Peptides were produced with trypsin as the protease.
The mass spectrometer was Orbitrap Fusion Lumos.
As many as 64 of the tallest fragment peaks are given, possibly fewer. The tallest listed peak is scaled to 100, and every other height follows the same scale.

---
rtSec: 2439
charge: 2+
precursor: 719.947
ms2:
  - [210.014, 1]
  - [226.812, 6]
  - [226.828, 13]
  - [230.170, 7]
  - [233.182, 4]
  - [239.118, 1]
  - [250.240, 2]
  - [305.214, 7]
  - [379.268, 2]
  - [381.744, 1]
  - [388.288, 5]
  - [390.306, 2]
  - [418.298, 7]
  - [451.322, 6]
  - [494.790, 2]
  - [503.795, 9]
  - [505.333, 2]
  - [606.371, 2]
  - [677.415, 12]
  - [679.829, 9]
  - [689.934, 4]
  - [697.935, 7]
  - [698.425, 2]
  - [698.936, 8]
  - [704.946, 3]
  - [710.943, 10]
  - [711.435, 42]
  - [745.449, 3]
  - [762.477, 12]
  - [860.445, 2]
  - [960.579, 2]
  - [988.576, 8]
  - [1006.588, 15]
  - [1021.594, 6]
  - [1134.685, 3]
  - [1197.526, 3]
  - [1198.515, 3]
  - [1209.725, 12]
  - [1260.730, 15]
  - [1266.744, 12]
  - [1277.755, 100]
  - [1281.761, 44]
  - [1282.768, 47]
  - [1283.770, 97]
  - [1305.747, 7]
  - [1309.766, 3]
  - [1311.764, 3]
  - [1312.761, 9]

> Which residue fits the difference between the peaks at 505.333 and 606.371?
The residue matching the gap of 101.038 is threonine (T), residue mass 101.048.

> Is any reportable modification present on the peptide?
Yes. On the peptide: a TMTpro tag on the N-terminus and a TMTpro tag on K7.

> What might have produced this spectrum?
[TMTpro]-LSTRPEK[TMTpro] - good

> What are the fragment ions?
{"711.435": "precursor-NH3++", "762.477": "b4", "677.415": "y3", "710.943": "precursor-H2O++", "988.576": "b6", "305.214": "whole tag", "418.298": "b1", "1021.594": "y6", "451.322": "y1", "745.449": "b4-NH3", "494.790": "b6++", "960.579": "a6", "505.333": "b2", "390.306": "a1", "606.371": "b3", "381.744": "b4++"}

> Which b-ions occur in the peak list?
b1, b2, b3, b4 and b6.